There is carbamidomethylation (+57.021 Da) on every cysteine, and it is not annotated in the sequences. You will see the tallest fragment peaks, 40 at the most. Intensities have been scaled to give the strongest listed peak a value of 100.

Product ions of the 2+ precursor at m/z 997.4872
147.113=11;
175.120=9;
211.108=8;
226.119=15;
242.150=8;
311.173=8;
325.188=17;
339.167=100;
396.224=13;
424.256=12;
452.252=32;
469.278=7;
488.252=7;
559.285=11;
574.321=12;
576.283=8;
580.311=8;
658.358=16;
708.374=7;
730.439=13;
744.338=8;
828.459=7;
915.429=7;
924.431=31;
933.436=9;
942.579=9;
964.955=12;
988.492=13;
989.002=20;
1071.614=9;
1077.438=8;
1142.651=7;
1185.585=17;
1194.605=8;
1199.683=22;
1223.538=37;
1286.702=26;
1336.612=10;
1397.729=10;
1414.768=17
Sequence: APQVYVLPPPEEEMTKK + a potassium ion in place of a proton (+37.956 Da) (site open)
Confidence: low
Annotation:
m/z 147.113: y1
m/z 1223.538: y10
m/z 1336.612: y11
m/z 396.224: b4
m/z 559.285: b5
m/z 658.358: b6
m/z 924.431: b16++
m/z 915.429: b16-H2O++
m/z 988.492: prec-H2O++
m/z 325.188: PQV internal
m/z 488.252: PQVY internal
m/z 989.002: prec-H2O++ M+1

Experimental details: Cleaved with trypsin. Fragment spectra were generated by HCD and measured on Q Exactive HF.